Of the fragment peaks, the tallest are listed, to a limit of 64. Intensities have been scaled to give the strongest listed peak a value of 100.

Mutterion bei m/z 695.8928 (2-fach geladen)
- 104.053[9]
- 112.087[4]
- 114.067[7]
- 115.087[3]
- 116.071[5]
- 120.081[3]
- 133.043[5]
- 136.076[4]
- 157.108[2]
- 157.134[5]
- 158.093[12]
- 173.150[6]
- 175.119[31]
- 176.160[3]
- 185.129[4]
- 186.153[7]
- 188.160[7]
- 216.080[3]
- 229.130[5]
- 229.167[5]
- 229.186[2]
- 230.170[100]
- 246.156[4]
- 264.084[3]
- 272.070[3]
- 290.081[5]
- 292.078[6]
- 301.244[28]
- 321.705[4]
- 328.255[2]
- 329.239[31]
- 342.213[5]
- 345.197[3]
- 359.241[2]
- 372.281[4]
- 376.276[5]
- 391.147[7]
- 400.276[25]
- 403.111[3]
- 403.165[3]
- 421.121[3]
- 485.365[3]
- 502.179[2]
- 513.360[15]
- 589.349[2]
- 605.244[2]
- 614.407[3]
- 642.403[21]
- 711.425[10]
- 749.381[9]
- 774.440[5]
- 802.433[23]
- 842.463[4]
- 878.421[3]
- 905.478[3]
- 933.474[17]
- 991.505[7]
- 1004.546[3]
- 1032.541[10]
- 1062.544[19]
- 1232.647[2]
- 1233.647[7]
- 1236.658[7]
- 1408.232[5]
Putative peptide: [TMT6plex]-VALEC[Carbamidomethyl]MVLAR
Estimated confidence: confident, 99%
Modified residues: a TMT 6/10/11-plex tag on the N-terminus and carbamidomethylation on C5 | Precursor mass error: +2.5 ppm | Intensity explained: 80% | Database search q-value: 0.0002 | From protein: Ribulose bisphosphate carboxylase large chain (rbcL, Q4G3F4) | Protein positions: 425-434 | Taxon: Emiliania huxleyi | Measured neutral mass: 1389.771 Da | Stretches of unproven order: none
Ions assigned:
tag ion	230.170
y1	175.119
b1	329.239
a1	301.244
b2	400.276
b5	802.433
b4	642.403
y9	1062.544
b6	933.474
b3	513.360
y1-NH3	158.093
b7	1032.541
y6	749.381
imm. M	104.053
int(C[Carbamidomethyl]MV)	391.147
y8	991.505
int(C[Carbamidomethyl]M)	292.078
a5	774.440
y3-NH3	342.213
y2-NH3	229.130
imm. C(cam)	133.043
int(EC[Carbamidomethyl])	290.081
int(AL-CO)	157.134
imm. R-NH3	112.087
y2	246.156
int(AL)	185.129
a2	372.281
a6	905.478
int(EC[Carbamidomethyl]-H2O)	272.070
int(EC[Carbamidomethyl]M)	421.121
int(EC[Carbamidomethyl]M-H2O)	403.111
y7	878.421
a4	614.407
a7	1004.546
int(C[Carbamidomethyl]M-CO)	264.084
a3	485.365
int(LEC[Carbamidomethyl])	403.165
y3	359.241
y5	589.349
y1-H2O	157.108

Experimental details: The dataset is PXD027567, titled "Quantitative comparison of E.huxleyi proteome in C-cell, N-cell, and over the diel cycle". Sample origin: Emiliania huxleyi. Proteins were proteolysed with trypsin. The measurements used Q Exactive HF as the mass spectrometer and HCD for fragmentation.